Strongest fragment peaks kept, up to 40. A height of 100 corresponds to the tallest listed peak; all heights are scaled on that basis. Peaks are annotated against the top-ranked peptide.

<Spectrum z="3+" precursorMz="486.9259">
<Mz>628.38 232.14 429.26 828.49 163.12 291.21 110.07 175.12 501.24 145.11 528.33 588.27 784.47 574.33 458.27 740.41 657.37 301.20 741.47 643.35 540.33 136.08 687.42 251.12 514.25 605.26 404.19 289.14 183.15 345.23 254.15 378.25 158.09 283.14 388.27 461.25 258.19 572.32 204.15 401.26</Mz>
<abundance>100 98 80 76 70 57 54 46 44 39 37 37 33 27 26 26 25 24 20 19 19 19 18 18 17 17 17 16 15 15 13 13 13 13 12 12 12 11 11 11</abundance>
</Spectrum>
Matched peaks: 175.12 = y1 +R, 232.14 = y2 +G, 404.19 = y4 +GD, 501.24 = y5 +P, 251.12 = y5²⁺, 588.27 = y6 +S, 301.20 = b2 +[+144.1021]-GV, 429.26 = b3 +Q, 528.33 = b4 +V, 657.37 = b5 +E, 158.09 = y1-NH3, 740.41 = b6-H2O, 401.26 = a3, 145.11 = whole tag
Top hit: [+144.1021]-GVQVETISPGDGR
Match confidence: confident, 99%
Mods: an iTRAQ 4-plex tag on the N-terminus
Molecular formula: C58[13C]3H103N18[15N]O22
Calculated monoisotopic mass: 1457.7596 Da
Explained intensity: 42%
Bonds covered: 9 of 12
Protein match: Peptidyl-prolyl cis-trans isomerase FKBP1A (Fkbp1a, P26883)
Residues whose order the peaks leave open: G1-V2, T6-I7, G10-D11

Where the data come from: Sample organism: Mus musculus. Sample conditions: material: sperm; itraq mix: Cmtm4 knockout and wild type. Protease: trypsin. Run on Q Exactive.